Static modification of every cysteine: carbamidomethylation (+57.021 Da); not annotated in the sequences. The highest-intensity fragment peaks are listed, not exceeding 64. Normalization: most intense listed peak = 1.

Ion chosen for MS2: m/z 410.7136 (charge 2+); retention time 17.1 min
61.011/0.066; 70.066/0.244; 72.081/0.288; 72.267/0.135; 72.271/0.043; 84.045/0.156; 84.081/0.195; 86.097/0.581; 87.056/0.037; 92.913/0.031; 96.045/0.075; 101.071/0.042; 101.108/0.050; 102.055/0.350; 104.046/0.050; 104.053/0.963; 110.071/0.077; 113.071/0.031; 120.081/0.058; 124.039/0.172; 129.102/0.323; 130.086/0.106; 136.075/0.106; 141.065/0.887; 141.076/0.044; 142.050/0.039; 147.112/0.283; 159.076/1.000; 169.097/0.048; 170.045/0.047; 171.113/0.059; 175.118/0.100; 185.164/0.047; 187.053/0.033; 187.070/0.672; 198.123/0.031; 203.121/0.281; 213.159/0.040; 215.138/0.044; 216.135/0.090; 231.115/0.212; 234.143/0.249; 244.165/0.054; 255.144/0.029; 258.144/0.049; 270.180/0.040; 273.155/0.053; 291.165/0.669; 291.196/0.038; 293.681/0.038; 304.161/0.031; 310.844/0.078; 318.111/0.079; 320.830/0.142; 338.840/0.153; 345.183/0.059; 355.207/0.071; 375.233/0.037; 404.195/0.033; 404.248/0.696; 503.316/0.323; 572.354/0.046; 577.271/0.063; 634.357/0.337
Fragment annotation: y1 +K (147.112); y2 +S (234.143); y3 +G (291.165); y4 +L (404.248); y5 +V (503.316); y6 +M (634.357); b2 +GE (187.070); b3 +M (318.111); y1-H2O (129.102); y1-NH3 (130.086); y2-H2O (216.135); y3-H2O (273.155); a2 (159.076); internal LG (171.113); internal VL-CO (185.164); internal MV-CO (203.121); internal VL (213.159); internal MV (231.115); internal LGS (258.144); internal VLG (270.180); imm V (72.081); imm E-H2O (84.045); imm K-NH3 (84.081); imm L/I (86.097); imm K (101.108); imm E (102.055); imm M (104.053)
Candidate: GEMVLGSK, very strong
Modified residues: none | Chemical formula: C34H61N9O12S | Theoretical neutral mass: 819.4160 Da | Precursor error: -4.1 ppm | Intensity explained: 71% | Cleavages seen: 6 of 7 | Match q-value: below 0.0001 | Observed mass: 819.413 Da | Residues whose order the peaks leave open: G1-E2

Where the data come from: Material from Nitrospira moscoviensis was analysed. Recorded for this sample: run type: fraction series; strain: M-1; genome: NZ_CP011801.1; material: cells; medium: NOB mineral salts medium with nitrite; setting: membrane bioreactor, steady state; extract: soluble protein fraction, high pH reversed-phase fractionated; fraction: high pH fraction 8. The proteins underwent trypsin digestion. Acquired on Q Exactive.